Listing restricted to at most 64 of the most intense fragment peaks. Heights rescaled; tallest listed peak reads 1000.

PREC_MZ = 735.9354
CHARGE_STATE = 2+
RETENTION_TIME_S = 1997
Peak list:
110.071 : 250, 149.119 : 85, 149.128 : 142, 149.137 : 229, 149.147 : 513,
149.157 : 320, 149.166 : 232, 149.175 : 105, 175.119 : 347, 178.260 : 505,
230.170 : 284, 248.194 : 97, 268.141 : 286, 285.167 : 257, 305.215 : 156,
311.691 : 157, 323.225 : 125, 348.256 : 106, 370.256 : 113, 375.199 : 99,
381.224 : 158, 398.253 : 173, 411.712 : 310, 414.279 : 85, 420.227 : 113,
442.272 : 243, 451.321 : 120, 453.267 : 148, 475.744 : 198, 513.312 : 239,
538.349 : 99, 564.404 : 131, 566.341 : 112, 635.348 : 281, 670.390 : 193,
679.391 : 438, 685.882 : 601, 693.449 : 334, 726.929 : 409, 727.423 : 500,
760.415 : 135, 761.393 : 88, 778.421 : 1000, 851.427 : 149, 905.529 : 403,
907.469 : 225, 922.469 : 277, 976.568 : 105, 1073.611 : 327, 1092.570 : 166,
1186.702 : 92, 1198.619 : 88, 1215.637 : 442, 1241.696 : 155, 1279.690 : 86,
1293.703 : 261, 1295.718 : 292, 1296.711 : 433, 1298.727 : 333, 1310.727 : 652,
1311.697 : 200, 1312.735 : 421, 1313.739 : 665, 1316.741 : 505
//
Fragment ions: 778.42 b7+ | 727.42 precursor-NH3++ | 726.93 precursor-H2O++ | 905.53 y5+ | 693.45 y3+ | 1073.61 y7+ | 268.14 b2-NH3+ | 285.17 b2+ | 907.47 b8+ | 670.39 b9++ | 398.25 b3+ | 381.22 b3-NH3+ | 305.22 cleaved tag | 453.27 y5++ | 760.42 b7-H2O+ | 564.40 y2+ | 370.26 a3+ | 566.34 b5+ | 976.57 y6+ | 538.35 a5+ | 1186.70 y8+ | 761.39 b7-NH3+
Candidate: QRLPAPDEK[+304.2071]I
How sure: almost certain
Chemical formula: C59[13C]7H112N16[15N]2O19
Theoretical neutral mass: 1469.8527 Da
Share of listed intensity explained: 32%
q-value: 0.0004
Measured neutral mass: 1469.856 Da

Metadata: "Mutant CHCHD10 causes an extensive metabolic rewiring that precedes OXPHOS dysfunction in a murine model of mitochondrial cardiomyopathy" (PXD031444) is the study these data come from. Sample: Mus musculus. Experimental condition: material: heart. Enzymatic digestion was performed using trypsin. Run on Orbitrap Fusion Lumos, fragmented with HCD.